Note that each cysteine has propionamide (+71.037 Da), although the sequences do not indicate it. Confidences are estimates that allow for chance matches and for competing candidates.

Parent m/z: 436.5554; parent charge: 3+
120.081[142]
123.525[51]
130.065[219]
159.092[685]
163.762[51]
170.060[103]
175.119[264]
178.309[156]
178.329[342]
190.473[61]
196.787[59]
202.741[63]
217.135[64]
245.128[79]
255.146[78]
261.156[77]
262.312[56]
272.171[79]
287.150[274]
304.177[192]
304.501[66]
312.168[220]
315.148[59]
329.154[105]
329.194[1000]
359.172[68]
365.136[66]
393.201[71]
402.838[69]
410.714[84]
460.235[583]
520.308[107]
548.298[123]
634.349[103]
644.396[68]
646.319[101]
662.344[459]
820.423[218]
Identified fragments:
y1 175.119
y2 272.171
y3 329.194
y4 460.235
y5 646.319
b2 304.177
b4 548.298
b5 662.344
y2-NH3 255.146
y3-NH3 312.168
y5-NH3^2 315.148
b2-NH3 287.150
a5 634.349
int PF-CO 217.135
int PF 245.128
int PFN 359.172
imm F 120.081
imm W 159.092
Rank 1: FRPFNWMGPR (confident)
Mods: none; Molecular formula: C62H86N18O12S; Error: +3.8 ppm; Share of listed intensity explained: 69%; Neutral mass: 1306.644 Da; Stretches of unproven order: F1-R2, P3-F4

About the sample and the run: Sample conditions: organism: Arabidopsis thaliana; material: recombinant DMC1 protein purified from Escherichia coli; treatment: in vitro ubiquitination assay. Enzyme used for proteolysis: trypsin. The instrument was Orbitrap Fusion Lumos.